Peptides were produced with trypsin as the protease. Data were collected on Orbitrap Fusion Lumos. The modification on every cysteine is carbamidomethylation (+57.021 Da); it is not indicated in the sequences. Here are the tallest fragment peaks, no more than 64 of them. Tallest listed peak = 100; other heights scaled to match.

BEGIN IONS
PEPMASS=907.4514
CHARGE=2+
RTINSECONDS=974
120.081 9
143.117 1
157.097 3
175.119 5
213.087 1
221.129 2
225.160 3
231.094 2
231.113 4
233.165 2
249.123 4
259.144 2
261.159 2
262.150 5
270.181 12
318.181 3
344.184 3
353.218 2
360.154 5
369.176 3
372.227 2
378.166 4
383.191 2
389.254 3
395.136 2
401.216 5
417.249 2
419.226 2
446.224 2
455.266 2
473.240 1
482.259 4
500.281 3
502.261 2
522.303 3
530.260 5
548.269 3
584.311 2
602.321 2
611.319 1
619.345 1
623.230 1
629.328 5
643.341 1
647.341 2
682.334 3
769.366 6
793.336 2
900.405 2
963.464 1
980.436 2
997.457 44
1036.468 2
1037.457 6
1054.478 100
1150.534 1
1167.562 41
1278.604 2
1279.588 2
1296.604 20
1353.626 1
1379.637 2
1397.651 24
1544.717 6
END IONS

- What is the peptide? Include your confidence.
  VGLFTEIGPMSCFISR
Confidence: 0.99

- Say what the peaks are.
  120.081,imm. F
157.097,b2
175.119,y1
221.129,internal FT-CO
231.113,internal FT-H2O
233.165,internal LF-CO
249.123,internal FT
261.159,internal LF
262.150,y2
270.181,b3
318.181,internal GLF
360.154,internal FTE-H2O
378.166,internal FTE
389.254,a4
395.136,internal SCF
417.249,b4
419.226,internal GLFT
500.281,b5-H2O
522.303,y4
619.345,a6
623.230,internal PMSCF
629.328,b6-H2O
647.341,b6
682.334,y5
769.366,y6
900.405,y7
980.436,y8-NH3
997.457,y8
1036.468,y9-H2O
1037.457,y9-NH3
1054.478,y9
1150.534,y10-NH3
1167.562,y10
1278.604,y11-H2O
1279.588,y11-NH3
1296.604,y11
1379.637,y12-H2O
1397.651,y12
1544.717,y13